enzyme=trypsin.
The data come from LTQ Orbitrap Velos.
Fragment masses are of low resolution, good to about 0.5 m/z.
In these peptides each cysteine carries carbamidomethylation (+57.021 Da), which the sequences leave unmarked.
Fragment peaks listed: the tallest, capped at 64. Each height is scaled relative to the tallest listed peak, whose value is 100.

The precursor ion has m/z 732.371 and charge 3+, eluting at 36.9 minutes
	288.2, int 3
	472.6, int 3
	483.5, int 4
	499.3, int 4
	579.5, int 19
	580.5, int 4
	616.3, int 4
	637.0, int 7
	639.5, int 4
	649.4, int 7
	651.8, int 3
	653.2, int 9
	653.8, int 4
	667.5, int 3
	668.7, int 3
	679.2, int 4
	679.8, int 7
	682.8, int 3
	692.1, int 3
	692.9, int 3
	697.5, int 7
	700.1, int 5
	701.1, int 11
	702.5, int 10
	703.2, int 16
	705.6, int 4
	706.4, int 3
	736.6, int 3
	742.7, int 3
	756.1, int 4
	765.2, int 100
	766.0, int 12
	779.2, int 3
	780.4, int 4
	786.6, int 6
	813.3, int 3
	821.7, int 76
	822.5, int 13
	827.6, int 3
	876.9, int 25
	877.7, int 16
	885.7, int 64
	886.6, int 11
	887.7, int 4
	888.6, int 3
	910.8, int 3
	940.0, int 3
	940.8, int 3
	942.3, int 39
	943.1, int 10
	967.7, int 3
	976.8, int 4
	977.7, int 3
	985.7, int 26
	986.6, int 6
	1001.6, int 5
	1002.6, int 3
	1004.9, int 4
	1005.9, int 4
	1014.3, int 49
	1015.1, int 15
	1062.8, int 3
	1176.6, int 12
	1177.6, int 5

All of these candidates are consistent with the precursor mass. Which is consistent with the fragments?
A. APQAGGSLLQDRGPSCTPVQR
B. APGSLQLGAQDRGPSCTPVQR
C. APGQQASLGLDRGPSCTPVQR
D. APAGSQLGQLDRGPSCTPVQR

(B)

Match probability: 0.99
Peak labels:
m/z 499.3: y4
m/z 579.5: y10(2+)
m/z 637.0: y11(2+)
m/z 649.4: b7-H2O
m/z 667.5: b7
m/z 701.1: y12(2+)
m/z 765.2: y14(2+)
m/z 821.7: y15(2+)
m/z 876.9: y16-NH3(2+) or y16-H2O(2+)
m/z 885.7: y16(2+)
m/z 942.3: y17(2+)
m/z 985.7: y18(2+)
m/z 1001.6: y9
m/z 1002.6: y9 M+1
m/z 1014.3: y19(2+)
m/z 1176.6: b12-H2O